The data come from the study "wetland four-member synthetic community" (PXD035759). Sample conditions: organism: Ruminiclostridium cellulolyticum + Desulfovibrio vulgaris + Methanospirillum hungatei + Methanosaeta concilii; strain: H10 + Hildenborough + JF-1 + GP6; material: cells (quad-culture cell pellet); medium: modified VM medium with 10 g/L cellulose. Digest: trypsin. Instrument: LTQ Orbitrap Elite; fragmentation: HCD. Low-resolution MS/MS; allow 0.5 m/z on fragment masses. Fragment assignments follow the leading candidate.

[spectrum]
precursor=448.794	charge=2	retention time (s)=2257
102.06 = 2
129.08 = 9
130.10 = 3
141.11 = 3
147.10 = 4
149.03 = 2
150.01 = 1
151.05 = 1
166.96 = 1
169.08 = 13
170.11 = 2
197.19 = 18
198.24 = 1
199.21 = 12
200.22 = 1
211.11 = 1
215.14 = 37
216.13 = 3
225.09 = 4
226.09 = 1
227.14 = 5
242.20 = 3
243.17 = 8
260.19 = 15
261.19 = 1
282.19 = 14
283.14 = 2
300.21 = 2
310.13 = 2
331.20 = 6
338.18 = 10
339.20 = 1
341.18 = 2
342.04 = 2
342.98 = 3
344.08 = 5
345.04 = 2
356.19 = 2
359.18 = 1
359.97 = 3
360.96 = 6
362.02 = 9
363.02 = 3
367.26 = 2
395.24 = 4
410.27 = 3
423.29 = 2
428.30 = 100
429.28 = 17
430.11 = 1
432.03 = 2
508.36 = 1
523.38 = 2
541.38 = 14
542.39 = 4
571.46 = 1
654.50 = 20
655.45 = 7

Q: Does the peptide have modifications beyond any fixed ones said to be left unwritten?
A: No, nothing to report.

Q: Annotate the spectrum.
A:
  147.10 y1 +K
  260.19 y2 +L
  331.20 y3 +A
  428.30 y4 +P
  541.38 y5 +I
  654.50 y6 +L
  129.08 y1-H2O
  242.20 y2-H2O
  410.27 y4-H2O
  225.09 b2-H2O
  338.18 b3-H2O
  215.14 a2
  429.28 y4 isotope
  542.39 y5 isotope
  655.45 y6 isotope

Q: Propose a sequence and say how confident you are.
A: EILIPALK, very strong

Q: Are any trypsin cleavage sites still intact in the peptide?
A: No site was missed.

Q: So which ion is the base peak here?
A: m/z 428.30, ion y4, the last 4 residues (PALK), charge 1+.